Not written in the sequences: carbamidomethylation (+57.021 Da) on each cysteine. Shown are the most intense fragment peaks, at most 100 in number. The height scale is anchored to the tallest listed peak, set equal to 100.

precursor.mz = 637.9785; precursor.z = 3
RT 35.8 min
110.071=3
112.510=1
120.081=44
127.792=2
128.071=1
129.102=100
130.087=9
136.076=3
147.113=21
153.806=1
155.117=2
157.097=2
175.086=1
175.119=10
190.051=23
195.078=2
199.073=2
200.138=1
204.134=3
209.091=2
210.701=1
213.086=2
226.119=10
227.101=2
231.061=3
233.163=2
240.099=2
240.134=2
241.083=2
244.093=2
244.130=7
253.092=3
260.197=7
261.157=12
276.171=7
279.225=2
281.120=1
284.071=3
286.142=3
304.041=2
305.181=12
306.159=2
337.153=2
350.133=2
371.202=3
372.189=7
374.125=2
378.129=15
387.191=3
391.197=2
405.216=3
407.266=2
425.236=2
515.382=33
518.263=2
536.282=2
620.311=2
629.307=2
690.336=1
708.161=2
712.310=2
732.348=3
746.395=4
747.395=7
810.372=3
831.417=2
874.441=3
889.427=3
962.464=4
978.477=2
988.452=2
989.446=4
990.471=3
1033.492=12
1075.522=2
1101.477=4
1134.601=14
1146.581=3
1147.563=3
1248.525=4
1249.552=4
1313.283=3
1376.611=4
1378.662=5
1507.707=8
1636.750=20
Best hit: FKEEEDTRNNLFQNK
Match confidence: 99%
Calculated mass: 1910.9123 Da
Precursor mass error: +0.7 ppm
Intensity explained: 50%
Bonds covered: 7 of 14
From protein: Myosin heavy chain, muscle isoform X13 (LOC409843, A0A7M7IMM0)
Organism: Apis mellifera
Observed mass: 1910.914 Da
Order taken from the database: F1-K2, E5-D6, T7-L11, F12-Q13
Fragment matches:
147.113  y1
261.157  y2
536.282  y4
1134.601  y9
1378.662  y11
1507.707  y12
1636.750  y13
276.171  b2
405.216  b3
129.102  y1-18
130.087  y1-17
244.130  y2-17
371.202  y3-18
372.189  y3-17
746.395  y6-17
810.372  y13-17^2
120.081  Imm-F

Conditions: Species: Apis mellifera. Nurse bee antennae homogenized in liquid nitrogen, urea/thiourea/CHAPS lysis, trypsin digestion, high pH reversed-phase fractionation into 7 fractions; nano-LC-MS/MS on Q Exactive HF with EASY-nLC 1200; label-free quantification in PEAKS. Digestion enzyme: trypsin.